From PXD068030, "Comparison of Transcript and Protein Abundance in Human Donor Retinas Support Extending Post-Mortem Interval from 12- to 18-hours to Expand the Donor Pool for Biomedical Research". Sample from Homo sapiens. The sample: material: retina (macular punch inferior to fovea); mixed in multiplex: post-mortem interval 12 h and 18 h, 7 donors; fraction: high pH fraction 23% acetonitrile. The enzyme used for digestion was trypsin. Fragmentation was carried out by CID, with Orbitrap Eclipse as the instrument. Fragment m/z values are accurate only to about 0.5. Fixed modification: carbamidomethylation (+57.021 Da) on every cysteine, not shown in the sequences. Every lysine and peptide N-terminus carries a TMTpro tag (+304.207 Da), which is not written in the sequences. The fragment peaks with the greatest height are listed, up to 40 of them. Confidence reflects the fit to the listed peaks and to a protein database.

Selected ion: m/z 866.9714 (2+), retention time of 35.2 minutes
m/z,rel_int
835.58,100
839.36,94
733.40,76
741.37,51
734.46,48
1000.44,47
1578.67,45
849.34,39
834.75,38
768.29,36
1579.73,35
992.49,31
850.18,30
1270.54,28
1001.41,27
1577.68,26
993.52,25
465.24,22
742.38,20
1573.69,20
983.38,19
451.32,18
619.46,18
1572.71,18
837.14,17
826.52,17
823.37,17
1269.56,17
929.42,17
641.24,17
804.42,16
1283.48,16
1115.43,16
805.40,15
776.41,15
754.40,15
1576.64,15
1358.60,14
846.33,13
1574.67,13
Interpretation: ASYDTSAPNAK
ID confidence: 99%
Next best: none
Modifications: only the fixed ones; Elemental formula: C63[13C]14H123N15[15N]4O25; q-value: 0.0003; Observed mass: 1731.928 Da; Order taken from the database: A1-S2, Y3-D4, T5-S6, P8-A10
Assignments:
| m/z | ion |
|---|---|
| 451.32 | y1 |
| 733.40 | y4 |
| 741.37 | b4 |
| 742.38 | b4 iso1 |
| 804.42 | y5 |
| 929.42 | b6 |
| 992.49 | y7 |
| 1000.44 | b7 |
| 1001.41 | b7 iso1 |
| 1270.54 | y9 |